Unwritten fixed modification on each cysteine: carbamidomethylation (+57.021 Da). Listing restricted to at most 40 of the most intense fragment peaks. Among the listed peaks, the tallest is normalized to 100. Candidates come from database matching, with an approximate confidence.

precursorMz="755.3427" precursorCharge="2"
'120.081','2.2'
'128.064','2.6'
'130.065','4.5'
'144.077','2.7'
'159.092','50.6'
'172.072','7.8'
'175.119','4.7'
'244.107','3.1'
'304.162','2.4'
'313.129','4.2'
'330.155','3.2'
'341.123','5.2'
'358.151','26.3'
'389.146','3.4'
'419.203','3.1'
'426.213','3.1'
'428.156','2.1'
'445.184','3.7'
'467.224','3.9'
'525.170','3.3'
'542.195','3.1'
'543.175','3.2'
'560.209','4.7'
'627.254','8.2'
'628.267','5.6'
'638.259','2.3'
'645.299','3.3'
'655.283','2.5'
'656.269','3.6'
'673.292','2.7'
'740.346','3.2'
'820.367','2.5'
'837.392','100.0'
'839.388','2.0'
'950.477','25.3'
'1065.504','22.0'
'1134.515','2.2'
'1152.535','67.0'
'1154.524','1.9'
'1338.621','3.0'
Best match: NGWSDLPICYER
Match confidence: high
Modifications: only the fixed ones
Intensity explained: 91%
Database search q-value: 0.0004
Source protein: Complement factor H (CFH, P08603)
Species: Homo sapiens
Neutral mass: 1508.671 Da
Ion assignments: 175.119 = y1, 304.162 = y2, 467.224 = y3, 627.254 = y4, 740.346 = y5, 837.392 = y6, 419.203 = y6^2+, 950.477 = y7, 1065.504 = y8, 1152.535 = y9, 1338.621 = y10, 172.072 = b2, 358.151 = b3, 445.184 = b4, 560.209 = b5, 673.292 = b6, 820.367 = y6-NH3, 1134.515 = y9-H2O, 341.123 = b3-NH3, 428.156 = b4-NH3, 542.195 = b5-H2O, 655.283 = b6-H2O, 656.269 = b6-NH3, 144.077 = a2, 330.155 = a3, 645.299 = a6, 244.107 = int(GW), 389.146 = int(WSD), 159.092 = imm. W

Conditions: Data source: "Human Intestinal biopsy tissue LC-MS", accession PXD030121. The sample under study is from Homo sapiens. Proteomic analysis of colon biopsy tissue from ulcerative colitis patients, comparing responders and non-responders to infliximab, and severe versus mild disease without infliximab history. The aim is to identify candidate drug targets and predictors of non-response to infliximab. Sample details: material: colon biopsy tissue; clinical group: severe ulcerative colitis; treatment: none (no infliximab history). Digestion enzyme: trypsin. Recorded with HCD fragmentation (instrument: Orbitrap Exploris 480).